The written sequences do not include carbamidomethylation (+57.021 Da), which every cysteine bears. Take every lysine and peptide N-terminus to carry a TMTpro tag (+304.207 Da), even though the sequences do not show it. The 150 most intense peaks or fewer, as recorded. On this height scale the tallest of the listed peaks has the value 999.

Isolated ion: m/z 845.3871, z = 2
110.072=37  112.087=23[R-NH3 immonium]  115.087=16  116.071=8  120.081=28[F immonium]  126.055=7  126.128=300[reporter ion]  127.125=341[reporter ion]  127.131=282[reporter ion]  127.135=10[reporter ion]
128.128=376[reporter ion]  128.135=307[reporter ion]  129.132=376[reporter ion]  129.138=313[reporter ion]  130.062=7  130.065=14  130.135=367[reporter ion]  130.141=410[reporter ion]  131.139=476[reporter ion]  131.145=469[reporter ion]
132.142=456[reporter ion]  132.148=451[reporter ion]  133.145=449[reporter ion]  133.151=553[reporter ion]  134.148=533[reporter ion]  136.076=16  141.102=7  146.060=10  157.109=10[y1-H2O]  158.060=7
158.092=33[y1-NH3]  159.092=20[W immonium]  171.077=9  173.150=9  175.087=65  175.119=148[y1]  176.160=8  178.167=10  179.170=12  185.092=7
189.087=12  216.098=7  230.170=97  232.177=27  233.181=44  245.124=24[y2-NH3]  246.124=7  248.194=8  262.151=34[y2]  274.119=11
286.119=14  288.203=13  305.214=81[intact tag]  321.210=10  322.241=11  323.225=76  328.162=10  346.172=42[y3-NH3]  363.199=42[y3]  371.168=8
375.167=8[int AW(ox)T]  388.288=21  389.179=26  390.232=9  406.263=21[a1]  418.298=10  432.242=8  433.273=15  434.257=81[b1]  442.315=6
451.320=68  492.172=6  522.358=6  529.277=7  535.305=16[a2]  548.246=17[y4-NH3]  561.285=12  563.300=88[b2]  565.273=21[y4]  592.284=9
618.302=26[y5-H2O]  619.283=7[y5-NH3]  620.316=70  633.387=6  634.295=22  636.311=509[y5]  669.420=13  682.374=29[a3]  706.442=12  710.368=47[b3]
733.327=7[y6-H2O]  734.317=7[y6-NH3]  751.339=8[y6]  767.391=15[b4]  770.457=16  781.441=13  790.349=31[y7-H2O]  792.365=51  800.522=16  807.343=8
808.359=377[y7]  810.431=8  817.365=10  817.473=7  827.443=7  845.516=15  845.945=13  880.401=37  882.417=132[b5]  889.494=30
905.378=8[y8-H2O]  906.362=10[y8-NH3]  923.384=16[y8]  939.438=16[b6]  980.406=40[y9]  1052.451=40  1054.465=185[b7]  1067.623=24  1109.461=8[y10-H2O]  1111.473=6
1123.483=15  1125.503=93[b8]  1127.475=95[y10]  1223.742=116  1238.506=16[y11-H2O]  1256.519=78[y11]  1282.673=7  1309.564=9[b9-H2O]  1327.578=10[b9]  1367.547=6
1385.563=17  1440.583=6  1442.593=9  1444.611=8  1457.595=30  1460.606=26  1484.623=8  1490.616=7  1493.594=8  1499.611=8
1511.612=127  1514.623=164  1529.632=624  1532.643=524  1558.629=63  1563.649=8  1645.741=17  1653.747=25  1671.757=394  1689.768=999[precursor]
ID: EEFGDGDAW(ox)TSR
Estimated confidence: very likely, 90%
Chemical formula: C66[13C]7H105N17[15N]2O27
Theoretical neutral mass: 1688.7603 Da
Matched intensity: 74%
Protein: Calreticulin (CALR, A0A9F2WBT7)
Residues: 24-35
Precursor neutral mass: 1688.760 Da

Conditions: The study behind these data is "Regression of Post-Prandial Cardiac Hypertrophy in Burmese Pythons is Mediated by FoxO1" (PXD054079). The specimen is from Python bivittatus. Sample conditions: material: heart ventricle tissue; mixed: pooled feeding timepoints (TMT multiplex). Protease: trypsin. Spectra were acquired on Q Exactive HF-X. These are deconvoluted peaks, so an ion of higher charge, the precursor included, can appear at its 1+ m/z.